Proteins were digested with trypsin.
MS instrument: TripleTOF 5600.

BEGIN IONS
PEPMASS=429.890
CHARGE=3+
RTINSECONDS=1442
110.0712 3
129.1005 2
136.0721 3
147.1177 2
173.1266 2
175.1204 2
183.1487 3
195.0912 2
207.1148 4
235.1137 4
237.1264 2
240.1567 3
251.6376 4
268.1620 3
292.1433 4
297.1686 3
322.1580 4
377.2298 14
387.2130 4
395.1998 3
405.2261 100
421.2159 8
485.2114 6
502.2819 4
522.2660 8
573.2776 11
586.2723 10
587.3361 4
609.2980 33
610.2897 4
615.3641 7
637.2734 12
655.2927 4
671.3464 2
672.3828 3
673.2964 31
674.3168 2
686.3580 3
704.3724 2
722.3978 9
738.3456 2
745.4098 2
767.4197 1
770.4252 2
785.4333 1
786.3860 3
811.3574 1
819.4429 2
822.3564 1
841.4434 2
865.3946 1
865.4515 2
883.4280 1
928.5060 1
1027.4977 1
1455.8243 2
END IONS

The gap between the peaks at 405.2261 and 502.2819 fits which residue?
Gap: 97.0558 | Match: proline (P) | Residue mass: 97.0528

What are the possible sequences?
HGPIPLSTYM(+15.99)R (firm)

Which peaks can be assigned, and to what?
b4 (405.2261) | y5-CH4SO (609.2980) | y5 (673.2964) | a4 (377.2298) | y4 (586.2723) | y4-CH4SO (522.2660) | b6 (615.3641) | y3 (485.2114) | b5 (502.2819) | y2 (322.1580) | b4-H2O (387.2130) | b5++ (251.6376) | y5-H2O (655.2927) | b3 (292.1433) | imm(H) (110.0712) | y6 (786.3860) | b2 (195.0912) | y1 (175.1204) | y7-CH4SO (819.4429) | b8-H2O (785.4333) | y7 (883.4280)

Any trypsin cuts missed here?
None were missed.

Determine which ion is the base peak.
That's b4 at m/z 405.2261, in other words the first 4 residues (HGPI), charge 1+.